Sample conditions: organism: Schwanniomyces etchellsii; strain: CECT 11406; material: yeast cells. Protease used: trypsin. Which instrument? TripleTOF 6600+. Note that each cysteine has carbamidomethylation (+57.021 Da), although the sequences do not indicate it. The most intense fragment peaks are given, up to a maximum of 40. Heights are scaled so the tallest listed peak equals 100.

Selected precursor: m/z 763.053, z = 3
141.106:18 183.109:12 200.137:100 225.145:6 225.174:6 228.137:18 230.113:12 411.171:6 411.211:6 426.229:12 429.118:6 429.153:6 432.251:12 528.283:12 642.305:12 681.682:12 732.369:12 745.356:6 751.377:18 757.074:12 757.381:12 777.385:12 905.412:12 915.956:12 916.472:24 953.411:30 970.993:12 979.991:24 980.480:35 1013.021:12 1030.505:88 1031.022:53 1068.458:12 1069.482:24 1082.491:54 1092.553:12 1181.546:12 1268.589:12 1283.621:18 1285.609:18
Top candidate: NLTQAYSLLSKYETENPSTK
Estimated confidence: 0.90
Competing matches: none
Calculated monoisotopic mass: 2286.1380 Da; Bonds covered: 7 of 19; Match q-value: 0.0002
Ions assigned: {"a2": 200.137, "b2": 228.137, "int TQ": 230.113, "y4": 432.251, "b5": 528.283, "y11++": 642.305, "parent-NH3+++": 757.381, "y8": 905.412, "y16++": 915.956, "y17-H2O++": 970.993, "y17++": 979.991, "y18++": 1030.505, "y11": 1283.621}